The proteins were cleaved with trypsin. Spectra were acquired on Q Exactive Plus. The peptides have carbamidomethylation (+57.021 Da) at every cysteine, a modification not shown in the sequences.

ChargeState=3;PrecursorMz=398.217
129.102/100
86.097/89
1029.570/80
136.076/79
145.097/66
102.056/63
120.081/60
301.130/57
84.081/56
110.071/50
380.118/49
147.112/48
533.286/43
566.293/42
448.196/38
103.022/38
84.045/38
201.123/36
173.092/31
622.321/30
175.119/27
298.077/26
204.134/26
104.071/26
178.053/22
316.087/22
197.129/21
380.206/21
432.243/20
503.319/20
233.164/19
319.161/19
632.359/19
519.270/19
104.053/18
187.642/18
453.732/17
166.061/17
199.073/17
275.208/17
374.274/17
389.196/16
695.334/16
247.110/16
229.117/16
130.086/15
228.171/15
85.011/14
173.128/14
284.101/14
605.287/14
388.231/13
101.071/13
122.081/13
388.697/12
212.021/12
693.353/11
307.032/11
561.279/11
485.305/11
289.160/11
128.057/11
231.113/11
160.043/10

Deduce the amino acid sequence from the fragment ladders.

The precursor ion at m/z 398.217 carries charge 3+, so its neutral mass is 1191.629 Da.

y-ion series, C-terminus onward, starting at 19.018 (water plus a proton):
y1 147.112: +128.094 = K
y2 275.208: +128.096 = K
y3 374.274: +99.066 = V
y4 503.319: +129.045 = E
y5 632.359: +129.040 = E
y 1029.570: +397.211 = residues left unassigned
The gap from the last y ion to the whole peptide (MH+) is 163.07, which corresponds to Y

b ions read from the N-terminal end; the starting point is a proton (1.007):
b2 301.130: +300.123 = a mass that would fit H + Y, or N + W
b3 448.196: +147.066 = F
b4 561.279: +113.083 = L/I

From b 301.130, y 1029.570 and the neutral mass: 137.06 = H

Answer: the peptide is YHFIEEVKK, with calculated mass 1191.629 Da. These steps cannot tell L from I.

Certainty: high, 99%
Peak annotations: 84.045 immonium E-H2O; 84.081 immonium K-NH3; 86.097 immonium L/I; 102.056 immonium E; 110.071 immonium H; 120.081 immonium F; 129.102 y1-H2O; 130.086 y1-NH3; 136.076 immonium Y; 147.112 y1; 187.642 y3^2; 275.208 y2; 301.130 b2; 374.274 y3; 448.196 b3; 485.305 y4-H2O; 503.319 y4; 533.286 a4; 561.279 b4; 632.359 y5; 1029.570 y8